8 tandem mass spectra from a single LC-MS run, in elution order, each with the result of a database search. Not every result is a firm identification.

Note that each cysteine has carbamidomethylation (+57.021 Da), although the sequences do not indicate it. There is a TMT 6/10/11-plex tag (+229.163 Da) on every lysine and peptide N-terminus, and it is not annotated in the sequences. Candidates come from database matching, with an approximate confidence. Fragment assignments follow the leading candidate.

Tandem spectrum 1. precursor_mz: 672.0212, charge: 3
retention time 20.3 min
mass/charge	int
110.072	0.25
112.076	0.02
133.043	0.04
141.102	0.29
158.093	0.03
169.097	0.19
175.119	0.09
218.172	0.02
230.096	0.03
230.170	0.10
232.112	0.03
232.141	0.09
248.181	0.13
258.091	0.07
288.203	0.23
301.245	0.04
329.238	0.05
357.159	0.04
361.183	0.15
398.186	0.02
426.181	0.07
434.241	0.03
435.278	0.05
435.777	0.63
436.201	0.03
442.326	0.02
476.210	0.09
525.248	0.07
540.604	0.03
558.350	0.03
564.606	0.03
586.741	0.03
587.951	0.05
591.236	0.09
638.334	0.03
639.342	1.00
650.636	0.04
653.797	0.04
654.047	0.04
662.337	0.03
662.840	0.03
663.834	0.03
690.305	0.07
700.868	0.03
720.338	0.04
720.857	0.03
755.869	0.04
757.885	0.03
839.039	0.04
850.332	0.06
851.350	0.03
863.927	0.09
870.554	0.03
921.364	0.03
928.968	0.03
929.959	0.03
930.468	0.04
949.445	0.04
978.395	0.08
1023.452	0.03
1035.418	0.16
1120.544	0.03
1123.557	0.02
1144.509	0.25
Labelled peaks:
m/z 133.043: C(cam) immonium
m/z 158.093: y1-NH3
m/z 175.119: y1
m/z 230.170: whole tag
m/z 288.203: y2
m/z 435.777: b4^2
m/z 700.868: b9^2
m/z 757.885: b10^2
m/z 863.927: b12^2
m/z 870.554: b4
m/z 1144.509: y10
Leading candidate: AKPDPSGECNPDLR [weak, 55%]

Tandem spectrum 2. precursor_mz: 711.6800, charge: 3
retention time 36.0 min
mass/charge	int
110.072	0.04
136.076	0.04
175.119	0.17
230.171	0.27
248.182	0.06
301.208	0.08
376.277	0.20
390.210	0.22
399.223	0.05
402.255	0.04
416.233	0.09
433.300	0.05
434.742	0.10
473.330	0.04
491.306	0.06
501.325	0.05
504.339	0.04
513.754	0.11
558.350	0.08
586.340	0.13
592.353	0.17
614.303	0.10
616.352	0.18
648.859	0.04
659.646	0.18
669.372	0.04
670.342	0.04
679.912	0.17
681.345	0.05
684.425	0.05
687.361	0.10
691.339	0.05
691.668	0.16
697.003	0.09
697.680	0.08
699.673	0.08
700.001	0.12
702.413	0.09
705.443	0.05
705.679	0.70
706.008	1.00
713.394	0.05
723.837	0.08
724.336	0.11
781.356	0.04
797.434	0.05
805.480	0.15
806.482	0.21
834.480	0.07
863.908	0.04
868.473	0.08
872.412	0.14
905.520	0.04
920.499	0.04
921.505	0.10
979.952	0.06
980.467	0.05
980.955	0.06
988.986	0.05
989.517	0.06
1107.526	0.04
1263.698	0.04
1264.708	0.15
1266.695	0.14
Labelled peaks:
m/z 136.076: Y immonium
m/z 175.119: y1
m/z 230.171: whole tag
m/z 301.208: b1
m/z 390.210: y3
m/z 416.233: b2
m/z 513.754: y8^2
m/z 670.342: b4-NH3
m/z 687.361: b4
m/z 705.679: precursor-H2O^3
m/z 706.008: precursor-NH3^3
m/z 723.837: y11^2
m/z 724.336: y11^2 iso1
m/z 781.356: y12^2
m/z 872.412: b12^2
m/z 979.952: b14^2
m/z 1107.526: b7
Leading candidate: ADRDQYELLCLDNTR, carrying a sodium ion in place of a proton (+21.982 Da) at an undetermined site [strong, 90%]

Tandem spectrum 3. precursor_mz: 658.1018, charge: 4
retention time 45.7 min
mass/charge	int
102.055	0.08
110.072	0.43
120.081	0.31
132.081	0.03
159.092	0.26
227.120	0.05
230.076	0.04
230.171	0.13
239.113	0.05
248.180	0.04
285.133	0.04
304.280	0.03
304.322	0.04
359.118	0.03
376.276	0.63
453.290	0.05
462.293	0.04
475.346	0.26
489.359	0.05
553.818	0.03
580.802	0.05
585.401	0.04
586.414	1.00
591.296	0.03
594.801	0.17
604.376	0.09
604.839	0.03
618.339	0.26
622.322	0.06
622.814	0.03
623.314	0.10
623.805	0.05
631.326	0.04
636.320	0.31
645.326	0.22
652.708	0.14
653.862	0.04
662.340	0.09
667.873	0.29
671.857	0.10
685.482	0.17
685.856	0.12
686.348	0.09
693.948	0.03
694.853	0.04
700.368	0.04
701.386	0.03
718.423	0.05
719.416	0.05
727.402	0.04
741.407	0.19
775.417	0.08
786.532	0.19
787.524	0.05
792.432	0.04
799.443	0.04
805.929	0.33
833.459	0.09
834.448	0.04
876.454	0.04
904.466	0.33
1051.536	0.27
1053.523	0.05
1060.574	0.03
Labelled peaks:
m/z 102.055: E immonium
m/z 120.081: F immonium
m/z 159.092: W immonium
m/z 230.171: whole tag
m/z 359.118: internal-NN(+0.98)E
m/z 376.276: y1
m/z 475.346: y2
m/z 553.818: b5^2
m/z 618.339: b6^2
m/z 667.873: b7^2
m/z 719.416: y4
m/z 741.407: b8^2
m/z 805.929: b9^2
m/z 833.459: y5
Leading candidate: FKNEEEVFEWNN(+0.98)EVK [moderate, 65%]; or FKNEEEVFEWN(+0.98)NEVK [very weak, 30%]
Localization is not certain.

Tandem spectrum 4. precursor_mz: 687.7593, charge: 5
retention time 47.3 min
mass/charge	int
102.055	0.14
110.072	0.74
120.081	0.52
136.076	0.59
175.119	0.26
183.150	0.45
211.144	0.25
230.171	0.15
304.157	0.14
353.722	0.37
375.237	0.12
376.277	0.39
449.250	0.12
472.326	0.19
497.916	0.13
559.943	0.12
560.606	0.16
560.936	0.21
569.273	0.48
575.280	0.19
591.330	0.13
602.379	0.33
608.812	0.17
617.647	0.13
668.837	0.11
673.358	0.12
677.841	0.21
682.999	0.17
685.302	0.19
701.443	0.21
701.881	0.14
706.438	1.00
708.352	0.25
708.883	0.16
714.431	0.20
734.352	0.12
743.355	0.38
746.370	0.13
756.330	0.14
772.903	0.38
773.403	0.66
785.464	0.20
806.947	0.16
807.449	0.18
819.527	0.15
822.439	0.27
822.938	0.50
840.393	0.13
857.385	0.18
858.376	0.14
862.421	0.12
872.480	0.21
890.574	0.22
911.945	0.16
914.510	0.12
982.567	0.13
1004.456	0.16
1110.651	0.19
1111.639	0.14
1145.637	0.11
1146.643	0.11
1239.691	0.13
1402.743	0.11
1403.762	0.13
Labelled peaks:
m/z 102.055: E immonium
m/z 110.072: H immonium
m/z 136.076: Y immonium
m/z 175.119: y1
m/z 230.171: whole tag
m/z 353.722: y6^2
m/z 472.326: y4
m/z 602.379: b4
m/z 701.443: b5
m/z 701.881: y12^2
m/z 706.438: y6
m/z 806.947: y14^2
m/z 807.449: y14^2 iso1
m/z 819.527: y7
m/z 862.421: b15^2
m/z 890.574: y8
m/z 911.945: b16^2
m/z 1110.651: y10
m/z 1239.691: y11
m/z 1402.743: y12
Leading candidate: TTGIVMDSGDGVTHTVPIYEGYALPHAILR + a sodium ion in place of a proton (+21.982 Da) (site open) [weak, 40%]

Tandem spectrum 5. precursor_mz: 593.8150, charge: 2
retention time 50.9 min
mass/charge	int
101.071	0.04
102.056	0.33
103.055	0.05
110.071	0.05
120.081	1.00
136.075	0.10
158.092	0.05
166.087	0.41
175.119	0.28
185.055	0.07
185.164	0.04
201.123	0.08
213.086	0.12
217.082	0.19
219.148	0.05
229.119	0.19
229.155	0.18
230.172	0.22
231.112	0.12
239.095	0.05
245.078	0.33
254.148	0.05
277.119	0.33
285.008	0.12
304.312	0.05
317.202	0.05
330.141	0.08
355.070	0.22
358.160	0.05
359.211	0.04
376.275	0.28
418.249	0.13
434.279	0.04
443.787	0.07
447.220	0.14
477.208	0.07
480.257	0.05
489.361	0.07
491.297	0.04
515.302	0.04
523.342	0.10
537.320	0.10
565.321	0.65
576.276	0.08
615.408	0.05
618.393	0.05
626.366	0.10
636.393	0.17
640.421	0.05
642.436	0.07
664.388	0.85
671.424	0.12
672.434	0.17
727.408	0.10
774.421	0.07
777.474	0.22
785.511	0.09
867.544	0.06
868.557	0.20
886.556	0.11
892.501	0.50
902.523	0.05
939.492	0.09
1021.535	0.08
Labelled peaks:
m/z 102.056: E immonium
m/z 120.081: F immonium
m/z 166.087: y1
m/z 201.123: internal-LD-CO
m/z 217.082: internal-DE-CO
m/z 229.119: internal-LD
m/z 230.172: whole tag
m/z 245.078: internal-DE
m/z 277.119: y2-H2O
m/z 317.202: b1
m/z 358.160: internal-LDE
m/z 418.249: b2
m/z 537.320: a3
m/z 565.321: b3
m/z 636.393: a4
m/z 664.388: b4
m/z 777.474: b5
m/z 892.501: b6
m/z 1021.535: b7
Leading candidate: STFVLDEF [very strong, 99%]
Explained intensity: 59%
Termini: one end was not made by the enzyme
Residues the ladder does not order: none

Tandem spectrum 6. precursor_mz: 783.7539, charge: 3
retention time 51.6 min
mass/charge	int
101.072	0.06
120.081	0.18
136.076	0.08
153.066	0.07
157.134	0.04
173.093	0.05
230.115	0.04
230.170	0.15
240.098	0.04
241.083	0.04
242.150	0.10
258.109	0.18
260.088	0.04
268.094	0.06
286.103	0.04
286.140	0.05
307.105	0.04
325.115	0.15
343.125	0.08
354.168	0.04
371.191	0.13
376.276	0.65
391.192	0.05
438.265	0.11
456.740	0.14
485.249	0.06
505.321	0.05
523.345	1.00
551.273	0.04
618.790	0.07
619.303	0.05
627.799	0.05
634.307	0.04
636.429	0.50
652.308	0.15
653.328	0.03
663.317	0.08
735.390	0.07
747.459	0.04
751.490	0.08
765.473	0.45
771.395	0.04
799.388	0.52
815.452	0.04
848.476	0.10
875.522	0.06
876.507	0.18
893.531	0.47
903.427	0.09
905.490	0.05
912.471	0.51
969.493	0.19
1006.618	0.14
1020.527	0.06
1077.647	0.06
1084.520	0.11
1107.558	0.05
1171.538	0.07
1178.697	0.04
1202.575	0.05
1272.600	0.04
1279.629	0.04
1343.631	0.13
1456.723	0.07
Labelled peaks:
m/z 101.072: Q immonium
m/z 120.081: F immonium
m/z 173.093: internal-TA
m/z 230.115: internal-QE-CO
m/z 230.170: whole tag
m/z 240.098: internal-QE-H2O
m/z 242.150: internal-IQ
m/z 258.109: internal-QE
m/z 260.088: internal-GN(+0.98)S
m/z 286.140: internal-IGN(+0.98)
m/z 371.191: internal-IQE
m/z 376.276: y1
m/z 438.265: y5-H2O^2
m/z 523.345: y2
m/z 551.273: b3
m/z 634.307: b4-H2O
m/z 636.429: y3
m/z 735.390: b5-CH4SO
m/z 747.459: y4-H2O
m/z 765.473: y4
m/z 771.395: a5
m/z 799.388: b5
m/z 848.476: b6-CH4SO
m/z 875.522: y5-H2O
m/z 876.507: y5-NH3
m/z 893.531: y5
m/z 905.490: b7-CH4SO
m/z 912.471: b6
m/z 969.493: b7
m/z 1006.618: y6
m/z 1020.527: b8-CH4SO
m/z 1077.647: y7
m/z 1084.520: b8
m/z 1107.558: b9-CH4SO
m/z 1178.697: y8
m/z 1272.600: b10
m/z 1343.631: b11
m/z 1456.723: b12
Leading candidate: M(+15.99)SSTFIGN(+0.98)STAIQELFK [very strong, 99%]
Explained intensity: 79%
Residues the ladder does not order: M1-S3, T4-F5

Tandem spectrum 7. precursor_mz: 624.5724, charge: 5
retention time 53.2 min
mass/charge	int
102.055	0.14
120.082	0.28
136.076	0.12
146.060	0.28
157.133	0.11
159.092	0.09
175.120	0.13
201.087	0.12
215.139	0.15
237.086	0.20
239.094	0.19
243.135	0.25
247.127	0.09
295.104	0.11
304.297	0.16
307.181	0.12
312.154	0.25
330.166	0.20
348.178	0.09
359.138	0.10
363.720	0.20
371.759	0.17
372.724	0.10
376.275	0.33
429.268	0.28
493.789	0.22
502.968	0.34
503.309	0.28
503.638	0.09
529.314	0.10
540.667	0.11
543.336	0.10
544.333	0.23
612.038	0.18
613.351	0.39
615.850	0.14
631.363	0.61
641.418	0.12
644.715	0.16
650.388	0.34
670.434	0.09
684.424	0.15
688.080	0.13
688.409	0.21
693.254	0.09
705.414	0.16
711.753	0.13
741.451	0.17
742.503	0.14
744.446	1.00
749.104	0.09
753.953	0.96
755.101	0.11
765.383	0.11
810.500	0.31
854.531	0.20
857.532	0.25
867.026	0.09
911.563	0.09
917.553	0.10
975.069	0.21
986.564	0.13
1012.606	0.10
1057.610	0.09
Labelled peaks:
m/z 102.055: E immonium
m/z 175.120: y1
m/z 201.087: internal-EA
m/z 215.139: internal-TI
m/z 243.135: internal-LE
m/z 312.154: internal-LDT-H2O
m/z 330.166: internal-LDT
m/z 371.759: y4^2
m/z 429.268: y5^2
m/z 502.968: y11^3
m/z 540.667: y12^3
m/z 544.333: b4
m/z 612.038: y14^3
m/z 613.351: b5-H2O
m/z 631.363: b5
m/z 650.388: y15^3
m/z 688.080: y16^3
m/z 688.409: y16^3 iso1
m/z 705.414: y10^2
m/z 711.753: y17^3
m/z 742.503: y4
m/z 744.446: b6
m/z 753.953: y11^2
m/z 810.500: y12^2
m/z 857.532: b7
m/z 867.026: y13^2
m/z 917.553: y14^2
m/z 975.069: y15^2
m/z 986.564: b8
m/z 1057.610: b9
Leading candidate: ASGVSLLEALDTILPPTRPTDKPLR [very strong, 99%]
Explained intensity: 61%
Termini: one end was not made by the enzyme
Residues the ladder does not order: A1-V4, P16-T20, K22-L24

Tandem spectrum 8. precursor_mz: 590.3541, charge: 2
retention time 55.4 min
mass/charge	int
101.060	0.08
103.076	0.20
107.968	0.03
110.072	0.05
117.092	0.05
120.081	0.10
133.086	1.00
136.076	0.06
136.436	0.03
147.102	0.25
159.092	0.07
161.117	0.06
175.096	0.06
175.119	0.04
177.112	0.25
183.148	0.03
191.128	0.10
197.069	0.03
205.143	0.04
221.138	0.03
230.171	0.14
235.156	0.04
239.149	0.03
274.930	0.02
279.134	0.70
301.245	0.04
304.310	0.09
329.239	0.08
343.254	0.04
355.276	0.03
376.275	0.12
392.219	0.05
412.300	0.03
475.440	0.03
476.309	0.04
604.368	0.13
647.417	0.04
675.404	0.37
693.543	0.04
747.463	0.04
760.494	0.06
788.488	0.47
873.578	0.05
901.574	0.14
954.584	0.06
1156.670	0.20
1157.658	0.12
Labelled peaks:
m/z 120.081: F immonium
m/z 136.076: Y immonium
m/z 230.171: whole tag
m/z 279.134: y2
m/z 301.245: a1
m/z 329.239: b1
m/z 392.219: y3
m/z 476.309: b2
m/z 604.368: b3
m/z 675.404: b4
m/z 760.494: a5
m/z 788.488: b5
m/z 873.578: a6
m/z 901.574: b6
Leading candidate: VFQALLPY [very strong, 99%]
Explained intensity: 42%
Termini: one end was not made by the enzyme
Residues the ladder does not order: P7-Y8

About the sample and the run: The sample analysed here came from Rattus norvegicus. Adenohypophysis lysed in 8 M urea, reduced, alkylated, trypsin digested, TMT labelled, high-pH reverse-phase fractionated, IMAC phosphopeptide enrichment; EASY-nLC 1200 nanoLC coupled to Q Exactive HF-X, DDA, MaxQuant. Experimental condition: material: adenohypophysis; multiplexed conditions: negative control and GnRH (gonadorelin) treated. enzyme=trypsin. Frag. method: HCD.